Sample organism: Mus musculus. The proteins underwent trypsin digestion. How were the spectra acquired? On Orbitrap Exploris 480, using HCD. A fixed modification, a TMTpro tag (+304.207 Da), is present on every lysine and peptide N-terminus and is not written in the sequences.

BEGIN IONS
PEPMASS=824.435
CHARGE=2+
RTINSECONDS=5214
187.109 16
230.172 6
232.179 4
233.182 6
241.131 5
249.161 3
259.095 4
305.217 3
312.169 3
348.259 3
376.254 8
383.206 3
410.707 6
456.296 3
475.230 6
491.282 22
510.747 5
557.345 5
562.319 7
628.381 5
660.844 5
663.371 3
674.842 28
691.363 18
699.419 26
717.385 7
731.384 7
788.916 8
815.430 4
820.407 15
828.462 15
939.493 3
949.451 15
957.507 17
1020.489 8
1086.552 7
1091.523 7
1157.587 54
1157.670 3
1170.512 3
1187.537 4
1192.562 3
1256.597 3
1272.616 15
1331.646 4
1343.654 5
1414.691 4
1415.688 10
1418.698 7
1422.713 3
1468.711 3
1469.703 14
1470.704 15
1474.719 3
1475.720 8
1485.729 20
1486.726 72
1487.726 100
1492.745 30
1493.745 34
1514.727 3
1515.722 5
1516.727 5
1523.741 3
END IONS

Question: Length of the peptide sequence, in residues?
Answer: Residues: 13.

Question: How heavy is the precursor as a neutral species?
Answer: 1646.855 Da, from (m/z − 1.00728) × 2.

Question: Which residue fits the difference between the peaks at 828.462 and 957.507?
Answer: Gap of 129.045 observed, consistent with residue mass 129.043 for glutamate (E).

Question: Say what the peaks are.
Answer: y2 (187.109), y4 (456.296), y5 (557.345), y6 (628.381), y7 (699.419), y8 (828.462), y9 (957.507), y10 (1086.552), y11 (1157.587), y12 (1272.616), b1 (376.254), b2 (491.282), b3 (562.319), b4 (691.363), b5 (820.407), b6 (949.451), b7 (1020.489), b8 (1091.523), b10++ (674.842), b11++ (731.384), y9-H2O (939.493), b10-NH3 (1331.646), a1 (348.259), a4 (663.371), prec-H2O++ (815.430), internal EE (259.095), cleaved tag (305.217)

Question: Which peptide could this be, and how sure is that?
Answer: ADAEEEAATRIPA - very strong, 99%